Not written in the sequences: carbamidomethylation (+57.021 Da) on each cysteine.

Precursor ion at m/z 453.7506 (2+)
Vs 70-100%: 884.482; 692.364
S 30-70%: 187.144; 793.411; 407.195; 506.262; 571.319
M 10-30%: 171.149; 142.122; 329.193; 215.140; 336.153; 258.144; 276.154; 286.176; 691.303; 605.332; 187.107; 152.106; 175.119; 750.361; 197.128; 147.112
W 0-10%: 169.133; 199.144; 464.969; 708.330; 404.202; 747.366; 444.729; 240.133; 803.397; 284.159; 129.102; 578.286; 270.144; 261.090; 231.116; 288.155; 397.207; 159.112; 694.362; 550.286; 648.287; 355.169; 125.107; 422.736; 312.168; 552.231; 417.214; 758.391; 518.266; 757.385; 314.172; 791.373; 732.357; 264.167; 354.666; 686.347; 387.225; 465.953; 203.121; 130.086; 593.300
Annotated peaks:
mz,ion
147.112,y(1)+ +K
276.154,y(2)+ +E
407.195,y(3)+ +M
506.262,y(4)+ +V
605.332,y(5)+ +V
692.364,y(6)+ +S
793.411,y(7)+ +T
397.207,y(7)++
215.140,b(2)+ +LT
129.102,y(1)-H2O+
130.086,y(1)-NH3+
258.144,y(2)-H2O+
197.128,b(2)-H2O+
284.159,b(3)-H2O+
187.144,a(2)+
159.112,SV-CO internal
171.149,VV-CO internal
187.107,SV internal
199.144,VV internal
203.121,VM-CO internal
231.116,VM internal
261.090,ME internal
270.144,TSV-H2O internal
286.176,SVV internal
288.155,TSV internal
387.225,TSVV internal
417.214,SVVM internal
Plausible peptides:
* LTSVVMEK | 99%
PTMs: none | Chemical formula: C39H71N9O13S | Explained intensity: 55% | Bond coverage: 7 of 7 | Organism: Homo sapiens

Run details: This sample is of Homo sapiens origin. The digestion used trypsin. For these spectra the fragmentation method was HCD.